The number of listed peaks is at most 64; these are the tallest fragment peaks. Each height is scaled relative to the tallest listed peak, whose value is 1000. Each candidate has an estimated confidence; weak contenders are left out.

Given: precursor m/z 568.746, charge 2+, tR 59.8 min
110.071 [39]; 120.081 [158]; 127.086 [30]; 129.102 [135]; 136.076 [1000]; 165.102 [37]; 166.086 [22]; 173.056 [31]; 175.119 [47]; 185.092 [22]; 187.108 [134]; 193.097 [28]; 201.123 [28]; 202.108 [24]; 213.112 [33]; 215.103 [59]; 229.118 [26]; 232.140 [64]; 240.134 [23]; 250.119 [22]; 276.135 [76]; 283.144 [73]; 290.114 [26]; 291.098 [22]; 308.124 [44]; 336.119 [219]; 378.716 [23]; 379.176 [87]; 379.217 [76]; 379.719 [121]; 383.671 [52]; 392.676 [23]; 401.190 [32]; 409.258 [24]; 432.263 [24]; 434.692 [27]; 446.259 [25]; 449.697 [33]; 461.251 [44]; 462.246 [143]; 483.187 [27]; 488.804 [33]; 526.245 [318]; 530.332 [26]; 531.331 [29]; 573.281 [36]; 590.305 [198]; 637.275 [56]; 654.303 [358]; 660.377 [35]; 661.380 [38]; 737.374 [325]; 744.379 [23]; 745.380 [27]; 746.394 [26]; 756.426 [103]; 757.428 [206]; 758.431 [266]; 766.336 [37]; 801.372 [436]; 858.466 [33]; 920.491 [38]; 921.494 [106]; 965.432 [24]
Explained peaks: 175.119 = y1+, 232.140 = y2+, 379.176 = y3+, 526.245 = y4+, 654.303 = y5+, 801.372 = y6+, 401.190 = y6++, 173.056 = b2+, 336.119 = b3+, 483.187 = b4+, 462.246 = y4-CH4SO+, 590.305 = y5-CH4SO+, 637.275 = y5-NH3+, 737.374 = y6-CH4SO+, 392.676 = y6-NH3++, 308.124 = a3+, 276.135 = int FQ, 120.081 = Imm-F, 136.076 = Imm-Y
Sequence: DGYFQFM[Oxidation]GR
Probability correct: 99%
Modifications: oxidation on M7
Monoisotopic mass: 1135.4757 Da
Explained intensity: 61%
Measured neutral mass: 1135.477 Da

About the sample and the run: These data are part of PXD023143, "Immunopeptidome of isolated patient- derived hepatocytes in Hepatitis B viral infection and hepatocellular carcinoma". The sample was taken from Homo sapiens. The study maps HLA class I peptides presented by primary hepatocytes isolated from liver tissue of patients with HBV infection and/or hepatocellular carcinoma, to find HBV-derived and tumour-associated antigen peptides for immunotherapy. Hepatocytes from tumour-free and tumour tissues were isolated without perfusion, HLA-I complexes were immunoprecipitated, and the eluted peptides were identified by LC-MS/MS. Conditions of this sample: extract: HLA-I bound peptides (immunoprecipitation). Peptides analyzed as is, no protease digest. Precursors were fragmented using HCD; instrument: Orbitrap Fusion Lumos.